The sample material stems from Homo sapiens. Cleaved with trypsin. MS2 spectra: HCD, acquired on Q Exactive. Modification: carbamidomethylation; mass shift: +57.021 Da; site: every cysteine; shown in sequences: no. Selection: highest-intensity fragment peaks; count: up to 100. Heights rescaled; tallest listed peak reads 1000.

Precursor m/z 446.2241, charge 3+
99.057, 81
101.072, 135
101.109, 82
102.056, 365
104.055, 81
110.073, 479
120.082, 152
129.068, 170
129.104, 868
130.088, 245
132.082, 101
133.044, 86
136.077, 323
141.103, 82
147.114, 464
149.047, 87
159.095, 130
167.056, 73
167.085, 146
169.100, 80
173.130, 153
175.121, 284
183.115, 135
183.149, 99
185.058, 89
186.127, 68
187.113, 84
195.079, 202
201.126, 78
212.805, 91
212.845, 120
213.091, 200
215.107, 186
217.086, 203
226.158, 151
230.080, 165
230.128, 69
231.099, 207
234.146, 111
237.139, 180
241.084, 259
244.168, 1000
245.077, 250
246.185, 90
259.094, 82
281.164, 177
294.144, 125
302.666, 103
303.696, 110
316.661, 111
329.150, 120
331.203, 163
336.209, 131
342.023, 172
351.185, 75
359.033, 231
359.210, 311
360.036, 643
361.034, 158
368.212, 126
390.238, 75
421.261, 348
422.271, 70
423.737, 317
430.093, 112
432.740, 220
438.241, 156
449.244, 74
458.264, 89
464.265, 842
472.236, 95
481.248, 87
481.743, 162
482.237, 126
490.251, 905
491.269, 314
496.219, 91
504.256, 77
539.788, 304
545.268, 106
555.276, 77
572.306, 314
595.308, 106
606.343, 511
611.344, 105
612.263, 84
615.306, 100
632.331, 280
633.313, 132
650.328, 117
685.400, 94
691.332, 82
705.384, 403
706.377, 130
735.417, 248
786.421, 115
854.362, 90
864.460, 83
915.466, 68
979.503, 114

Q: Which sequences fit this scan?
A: EEVDEEGKFVR
Chance of being right: 99%

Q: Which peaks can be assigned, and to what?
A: [(490.251, "y8++"), (102.056, "a1"), (421.261, "y3"), (423.737, "y7-H2O++"), (359.210, "y6-H2O++"), (539.788, "y9++"), (175.121, "y1"), (241.084, "b2-H2O"), (735.417, "y6"), (432.740, "y7++"), (231.099, "a2"), (481.743, "y8-NH3++"), (120.082, "immonium F"), (368.212, "y6++"), (979.503, "y8"), (303.696, "y5++"), (595.308, "y10-H2O++"), (481.248, "y8-H2O++"), (864.460, "y7"), (259.094, "b2"), (101.109, "immonium K")]

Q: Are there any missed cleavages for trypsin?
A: Total missed: 1 (after K8).

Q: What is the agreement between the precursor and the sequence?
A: By calculation the m/z is 446.2175, which means an error of +14.8 ppm.

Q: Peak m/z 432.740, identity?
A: The m/z 432.740 peak is y7++, meaning the last 7 residues (EEGKFVR), charge 2+.